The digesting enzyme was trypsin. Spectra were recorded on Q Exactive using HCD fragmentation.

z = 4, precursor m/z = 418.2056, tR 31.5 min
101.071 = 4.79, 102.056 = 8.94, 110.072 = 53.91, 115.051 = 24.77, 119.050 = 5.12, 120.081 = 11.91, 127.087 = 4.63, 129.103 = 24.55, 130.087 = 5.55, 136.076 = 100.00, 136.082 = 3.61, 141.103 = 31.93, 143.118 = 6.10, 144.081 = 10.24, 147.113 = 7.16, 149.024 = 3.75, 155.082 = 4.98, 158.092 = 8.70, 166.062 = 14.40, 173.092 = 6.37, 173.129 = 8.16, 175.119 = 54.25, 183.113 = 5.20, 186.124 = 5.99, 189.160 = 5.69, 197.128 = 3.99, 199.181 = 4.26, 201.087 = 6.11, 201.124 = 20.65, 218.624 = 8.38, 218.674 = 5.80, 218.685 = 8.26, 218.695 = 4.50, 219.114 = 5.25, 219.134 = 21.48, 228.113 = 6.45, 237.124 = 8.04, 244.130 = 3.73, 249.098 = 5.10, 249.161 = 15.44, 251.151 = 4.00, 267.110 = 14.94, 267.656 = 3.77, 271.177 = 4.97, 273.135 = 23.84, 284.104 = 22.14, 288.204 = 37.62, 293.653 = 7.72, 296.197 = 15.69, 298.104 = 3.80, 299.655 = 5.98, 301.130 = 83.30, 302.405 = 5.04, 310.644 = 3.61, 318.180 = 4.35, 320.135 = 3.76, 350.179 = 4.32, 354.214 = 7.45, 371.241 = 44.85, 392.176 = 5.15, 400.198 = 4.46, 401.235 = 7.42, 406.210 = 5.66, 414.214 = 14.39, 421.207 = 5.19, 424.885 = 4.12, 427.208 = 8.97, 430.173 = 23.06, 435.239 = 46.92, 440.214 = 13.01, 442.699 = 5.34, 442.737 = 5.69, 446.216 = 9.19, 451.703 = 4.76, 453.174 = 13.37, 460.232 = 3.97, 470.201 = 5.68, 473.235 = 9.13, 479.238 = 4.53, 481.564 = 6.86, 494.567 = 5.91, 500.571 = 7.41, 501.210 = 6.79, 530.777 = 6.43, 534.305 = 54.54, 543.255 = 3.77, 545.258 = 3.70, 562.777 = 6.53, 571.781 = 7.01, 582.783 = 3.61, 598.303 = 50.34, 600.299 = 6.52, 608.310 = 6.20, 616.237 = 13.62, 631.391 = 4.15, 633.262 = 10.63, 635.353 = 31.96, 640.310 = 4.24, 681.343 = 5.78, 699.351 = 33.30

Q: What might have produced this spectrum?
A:
1. LYHEADK(+114.04)TYM(+15.99)LR | very strong, 99%

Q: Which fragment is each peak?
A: imm. E = 102.056; imm. H = 110.072; imm. Y = 136.076; y1-NH3 = 158.092; y1 = 175.119; a2 = 249.161; y4-CH4SO++ = 267.656; y2-NH3 = 271.177; y2 = 288.204; y4++ = 299.655; y5-CH4SO++ = 318.180; y5++ = 350.179; y3-CH4SO = 371.241; b3 = 414.214; int YHE = 430.173; y3 = 435.239; int HEAD = 453.174; int YHEA = 501.210; y4-CH4SO = 534.305; b4 = 543.255; y4 = 598.303; y5-CH4SO = 635.353; y5-H2O = 681.343; y5 = 699.351